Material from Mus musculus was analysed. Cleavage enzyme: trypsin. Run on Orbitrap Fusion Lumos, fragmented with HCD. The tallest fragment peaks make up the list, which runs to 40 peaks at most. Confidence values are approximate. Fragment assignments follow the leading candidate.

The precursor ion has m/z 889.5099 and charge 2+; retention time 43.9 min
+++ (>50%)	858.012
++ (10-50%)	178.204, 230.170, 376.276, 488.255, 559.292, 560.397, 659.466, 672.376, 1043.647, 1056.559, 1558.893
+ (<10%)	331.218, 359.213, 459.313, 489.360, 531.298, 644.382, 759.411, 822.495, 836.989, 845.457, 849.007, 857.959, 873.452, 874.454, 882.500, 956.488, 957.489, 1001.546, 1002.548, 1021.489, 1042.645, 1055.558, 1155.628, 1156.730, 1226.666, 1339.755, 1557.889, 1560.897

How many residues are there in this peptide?
Peptide length = 12 residues.

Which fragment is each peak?
376.276 y(1)
489.360 y(2)
560.397 y(3)
659.466 y(4)
359.213 b(1)
488.255 b(2)
559.292 b(3)
672.376 b(4)
759.411 b(5)
873.452 b(6)
1042.645 y(8)-CH4SO
956.488 b(7)-CH4SO
1055.558 b(8)-CH4SO
331.218 a(1)
531.298 a(3)
644.382 a(4)
845.457 a(6)
230.170 cleaved tag
874.454 b(6) 13C
957.489 b(7)-CH4SO 13C

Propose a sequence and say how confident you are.
[TMT6plex]-EEAISNM[Oxidation]VVALK[TMT6plex] (99%)

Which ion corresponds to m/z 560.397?
The ion y(3) gives the peak at m/z 560.397; it corresponds to the last 3 residues (ALK), charge 1+.

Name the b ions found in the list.
b1, b2, b3, b4, b5 and b6.

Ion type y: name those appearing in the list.
y1, y2, y3 and y4.

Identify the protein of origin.
Acetyl-CoA carboxylase 1 (Acaca, Q5SWU9), residues 567 to 578 (other genes whose proteins hold it: 1).